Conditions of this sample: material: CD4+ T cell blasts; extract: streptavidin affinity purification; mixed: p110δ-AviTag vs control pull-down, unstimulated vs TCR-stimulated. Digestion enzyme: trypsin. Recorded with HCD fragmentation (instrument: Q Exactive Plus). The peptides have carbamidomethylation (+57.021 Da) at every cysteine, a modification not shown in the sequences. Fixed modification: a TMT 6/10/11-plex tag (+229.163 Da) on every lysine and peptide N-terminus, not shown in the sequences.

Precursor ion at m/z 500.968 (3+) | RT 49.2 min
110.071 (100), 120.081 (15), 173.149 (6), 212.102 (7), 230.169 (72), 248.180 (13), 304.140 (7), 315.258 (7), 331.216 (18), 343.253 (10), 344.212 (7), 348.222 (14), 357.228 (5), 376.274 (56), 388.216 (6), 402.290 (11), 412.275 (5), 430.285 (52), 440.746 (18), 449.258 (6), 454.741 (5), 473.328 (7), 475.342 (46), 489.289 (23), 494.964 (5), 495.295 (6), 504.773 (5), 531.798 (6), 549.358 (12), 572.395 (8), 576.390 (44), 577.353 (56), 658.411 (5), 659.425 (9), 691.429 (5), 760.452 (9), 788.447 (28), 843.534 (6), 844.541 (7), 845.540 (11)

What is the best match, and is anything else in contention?
1. TVFPNHTVK, 99%

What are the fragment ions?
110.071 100 imm H
120.081 15 imm F
173.149 6 ?
212.102 7 internal PN
230.169 72 cleaved tag
248.180 13 ?
304.140 7 ?
315.258 7 ?
331.216 18 b1
343.253 10 ?
344.212 7 ?
348.222 14 y4-H2O++
357.228 5 y4++
376.274 56 y1
388.216 6 ?
402.290 11 a2
412.275 5 b2-H2O
430.285 52 b2
440.746 18 ?
449.258 6 ?
454.741 5 b6-NH3++
473.328 7 ?
475.342 46 y2
489.289 23 ?
494.964 5 prec-H2O+++
495.295 6 prec-NH3+++
504.773 5 b7-H2O++
531.798 6 ?
549.358 12 a3
572.395 8 ?
576.390 44 y3
577.353 56 b3
658.411 5 ?
659.425 9 ?
691.429 5 ?
760.452 9 a5
788.447 28 b5
843.534 6 ?
844.541 7 ?
845.540 11 ?